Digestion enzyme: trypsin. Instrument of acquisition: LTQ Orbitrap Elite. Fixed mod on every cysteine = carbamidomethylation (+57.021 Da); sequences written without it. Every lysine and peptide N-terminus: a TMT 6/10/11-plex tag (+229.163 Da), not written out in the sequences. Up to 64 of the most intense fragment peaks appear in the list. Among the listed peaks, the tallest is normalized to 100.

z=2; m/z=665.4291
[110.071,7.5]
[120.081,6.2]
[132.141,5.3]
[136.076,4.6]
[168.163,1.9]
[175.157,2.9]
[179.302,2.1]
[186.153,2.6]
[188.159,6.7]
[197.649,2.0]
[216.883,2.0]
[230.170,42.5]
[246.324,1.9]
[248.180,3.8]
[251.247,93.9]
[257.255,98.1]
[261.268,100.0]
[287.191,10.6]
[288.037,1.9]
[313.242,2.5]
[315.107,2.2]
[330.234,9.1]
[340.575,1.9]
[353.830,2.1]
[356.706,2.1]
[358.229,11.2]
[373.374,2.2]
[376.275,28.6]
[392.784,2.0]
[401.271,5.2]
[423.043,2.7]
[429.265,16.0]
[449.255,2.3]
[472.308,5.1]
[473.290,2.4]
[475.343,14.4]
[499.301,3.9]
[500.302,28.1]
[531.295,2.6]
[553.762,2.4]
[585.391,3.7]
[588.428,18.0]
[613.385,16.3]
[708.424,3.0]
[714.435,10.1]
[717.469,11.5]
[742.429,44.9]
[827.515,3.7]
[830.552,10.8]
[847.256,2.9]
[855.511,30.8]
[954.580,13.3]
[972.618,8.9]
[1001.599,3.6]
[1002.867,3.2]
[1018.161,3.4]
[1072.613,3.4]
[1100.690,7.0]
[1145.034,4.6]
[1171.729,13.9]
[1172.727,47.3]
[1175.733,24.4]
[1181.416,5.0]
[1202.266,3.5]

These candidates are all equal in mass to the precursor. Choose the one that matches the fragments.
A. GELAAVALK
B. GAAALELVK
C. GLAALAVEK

Choice B, GAAALELVK. Per candidate, the matched b and y ions number 5 for A, 14 for B and 3 for C.

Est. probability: 99%
Annotated peaks:
230.170 → intact tag
287.191 → b1
330.234 → a2
358.229 → b2
376.275 → y1
401.271 → a3
429.265 → b3
472.308 → a4
475.343 → y2
500.302 → b4
585.391 → a5
588.428 → y3
613.385 → b5
714.435 → a6
717.469 → y4
742.429 → b6
827.515 → a7
830.552 → y5
855.511 → b7
954.580 → b8
972.618 → y7